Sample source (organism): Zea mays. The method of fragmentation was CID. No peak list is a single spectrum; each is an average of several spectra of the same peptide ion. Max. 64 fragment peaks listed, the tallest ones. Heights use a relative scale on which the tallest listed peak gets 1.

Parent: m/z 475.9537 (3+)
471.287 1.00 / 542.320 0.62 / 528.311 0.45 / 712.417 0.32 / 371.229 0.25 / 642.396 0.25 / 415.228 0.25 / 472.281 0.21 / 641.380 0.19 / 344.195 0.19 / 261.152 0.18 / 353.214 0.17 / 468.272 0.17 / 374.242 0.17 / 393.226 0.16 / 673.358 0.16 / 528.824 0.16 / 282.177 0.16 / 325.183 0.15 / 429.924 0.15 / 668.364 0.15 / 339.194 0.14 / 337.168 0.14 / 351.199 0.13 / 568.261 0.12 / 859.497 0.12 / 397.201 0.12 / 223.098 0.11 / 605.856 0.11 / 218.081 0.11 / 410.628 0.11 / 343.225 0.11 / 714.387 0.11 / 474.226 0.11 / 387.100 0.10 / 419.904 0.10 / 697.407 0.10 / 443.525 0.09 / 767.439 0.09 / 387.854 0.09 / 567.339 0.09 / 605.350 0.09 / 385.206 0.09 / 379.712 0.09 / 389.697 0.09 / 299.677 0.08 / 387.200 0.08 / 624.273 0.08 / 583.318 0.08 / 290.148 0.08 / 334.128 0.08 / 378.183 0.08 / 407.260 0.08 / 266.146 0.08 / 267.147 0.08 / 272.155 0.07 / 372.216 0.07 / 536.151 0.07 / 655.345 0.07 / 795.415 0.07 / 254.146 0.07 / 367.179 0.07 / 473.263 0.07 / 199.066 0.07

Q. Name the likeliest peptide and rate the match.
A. ALSVPVFAVAPLNK
ID confidence: very strong, 99%
Could also be: nothing close

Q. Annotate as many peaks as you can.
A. 471.287 y4 | 542.320 y5 | 528.311 y10 2+ | 712.417 y7 | 371.229 b4 | 415.228 internal PVFA | 641.380 y6 | 344.195 internal PVF | 261.152 y2 | 353.214 b4-H2O | 468.272 b5 | 374.242 y3 | 282.177 internal APL | 325.183 internal PLN | 339.194 internal AVAP | 859.497 y8 | 343.225 a4 | 714.387 b7 | 767.439 b8-H2O | 567.339 b6 | 272.155 b3 | 254.146 b3-H2O

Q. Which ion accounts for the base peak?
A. The peak at m/z 471.287 belongs to y4, i.e. the last 4 residues (PLNK), charge 1+.

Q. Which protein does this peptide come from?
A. DIMBOA UDP-glucosyltransferase BX9 (BX9, B4G072), residues 227 to 240; the same sequence is also encoded elsewhere (other genes: 1).

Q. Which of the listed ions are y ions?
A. y2, y3, y4, y5, y6, y7, y8 and y10.